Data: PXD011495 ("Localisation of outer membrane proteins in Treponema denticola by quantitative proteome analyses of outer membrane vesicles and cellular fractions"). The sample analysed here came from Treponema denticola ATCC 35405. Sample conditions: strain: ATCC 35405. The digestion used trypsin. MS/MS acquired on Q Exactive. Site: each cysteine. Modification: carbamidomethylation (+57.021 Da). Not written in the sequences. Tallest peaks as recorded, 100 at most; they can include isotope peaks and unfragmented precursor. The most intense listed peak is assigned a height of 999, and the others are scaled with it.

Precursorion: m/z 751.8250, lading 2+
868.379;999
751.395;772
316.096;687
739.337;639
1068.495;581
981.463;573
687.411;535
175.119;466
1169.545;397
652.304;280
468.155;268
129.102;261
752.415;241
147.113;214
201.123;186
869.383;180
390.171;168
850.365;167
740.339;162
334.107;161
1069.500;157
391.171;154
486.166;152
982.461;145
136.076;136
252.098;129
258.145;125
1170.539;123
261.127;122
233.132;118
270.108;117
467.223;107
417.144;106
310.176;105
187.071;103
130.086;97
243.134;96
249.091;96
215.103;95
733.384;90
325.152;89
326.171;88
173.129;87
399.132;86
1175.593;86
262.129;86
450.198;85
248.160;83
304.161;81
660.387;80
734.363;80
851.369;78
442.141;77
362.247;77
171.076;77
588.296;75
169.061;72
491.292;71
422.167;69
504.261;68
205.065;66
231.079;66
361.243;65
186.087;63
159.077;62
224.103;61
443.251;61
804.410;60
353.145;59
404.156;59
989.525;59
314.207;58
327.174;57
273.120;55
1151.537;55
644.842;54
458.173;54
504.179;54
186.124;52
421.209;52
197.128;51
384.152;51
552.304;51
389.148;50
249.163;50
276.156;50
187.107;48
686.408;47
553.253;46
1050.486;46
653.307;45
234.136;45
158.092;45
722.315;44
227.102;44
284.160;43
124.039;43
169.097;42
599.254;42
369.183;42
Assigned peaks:
136.076,imm. Y
158.092,y1-NH3
159.077,a2
169.061,b2-H2O
173.129,internal-SI-CO
175.119,y1
186.087,internal-GQ
187.071,b2
201.123,internal-SI
205.065,internal-GM[Oxidation]
231.079,internal-M[Oxidation]T-H2O
243.134,internal-IE
249.091,internal-M[Oxidation]T
270.108,b3-CH4SO
273.120,internal-SGQ
304.161,y2
316.096,b3-H2O
334.107,b3
417.144,b4-H2O
450.198,y3-NH3
467.223,y3
504.179,b5-H2O
652.304,y5
653.307,y5 iso1
722.315,y6-NH3
739.337,y6
740.339,y6 iso1
850.365,y7-H2O
851.369,y7-H2O iso1
868.379,y7
869.383,y7 iso1
981.463,y8
982.461,y8 iso1
1050.486,y9-H2O
1068.495,y9
1069.500,y9 iso1
1151.537,y10-H2O
1169.545,y10
1170.539,y10 iso1
Plausible peptides:
1. EGM[Oxidation]TSIESGQYER | 99%
Mods: oxidation on M3
Molecular formula: C60H95N17O26S
Mass error: -0.0 ppm
Bond coverage: 10 of 12
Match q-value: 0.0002
From protein: TPR domain protein (TDE_1092, Q73NR0)
Taxon: Treponema denticola
Measured neutral mass: 1501.635 Da
Stretches of unproven order: E1-G2, G9-Q10